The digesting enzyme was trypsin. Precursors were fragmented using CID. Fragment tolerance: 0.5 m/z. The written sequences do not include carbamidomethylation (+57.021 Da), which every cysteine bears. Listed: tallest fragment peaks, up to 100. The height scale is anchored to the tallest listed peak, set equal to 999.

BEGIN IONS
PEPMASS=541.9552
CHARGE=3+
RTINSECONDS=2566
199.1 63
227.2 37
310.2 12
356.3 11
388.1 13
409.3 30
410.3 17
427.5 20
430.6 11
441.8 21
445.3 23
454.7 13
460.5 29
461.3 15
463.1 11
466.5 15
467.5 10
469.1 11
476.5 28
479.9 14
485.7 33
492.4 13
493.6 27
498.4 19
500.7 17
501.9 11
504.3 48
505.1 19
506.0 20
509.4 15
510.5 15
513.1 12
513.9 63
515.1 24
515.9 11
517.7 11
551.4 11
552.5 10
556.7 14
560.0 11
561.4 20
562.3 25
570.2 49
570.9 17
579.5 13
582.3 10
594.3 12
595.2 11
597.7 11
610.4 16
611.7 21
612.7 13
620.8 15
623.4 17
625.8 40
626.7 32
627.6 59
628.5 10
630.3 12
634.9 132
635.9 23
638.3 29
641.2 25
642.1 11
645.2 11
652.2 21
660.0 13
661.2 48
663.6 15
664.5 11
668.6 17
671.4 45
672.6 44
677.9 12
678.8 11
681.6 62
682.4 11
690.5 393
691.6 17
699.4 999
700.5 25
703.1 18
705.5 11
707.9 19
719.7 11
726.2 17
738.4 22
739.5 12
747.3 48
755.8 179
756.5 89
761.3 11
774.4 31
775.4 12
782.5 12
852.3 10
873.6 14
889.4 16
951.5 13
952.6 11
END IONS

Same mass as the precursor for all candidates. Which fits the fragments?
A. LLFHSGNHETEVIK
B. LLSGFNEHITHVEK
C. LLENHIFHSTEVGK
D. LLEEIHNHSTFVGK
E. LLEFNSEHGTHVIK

LLEEIHNHSTFVGK, listed as D. The number of matched b and y ions is 8 for A, 9 for B, 10 for C, 17 for D and 13 for E.

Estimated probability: 0.99
Explained peaks: 199.1 -> a2, 227.2 -> b2, 445.3 -> y8^2+, 513.9 -> y9^2+, 634.9 -> y11^2+, 638.3 -> y6, 690.5 -> y12-H2O^2+, 699.4 -> y12^2+, 755.8 -> y13^2+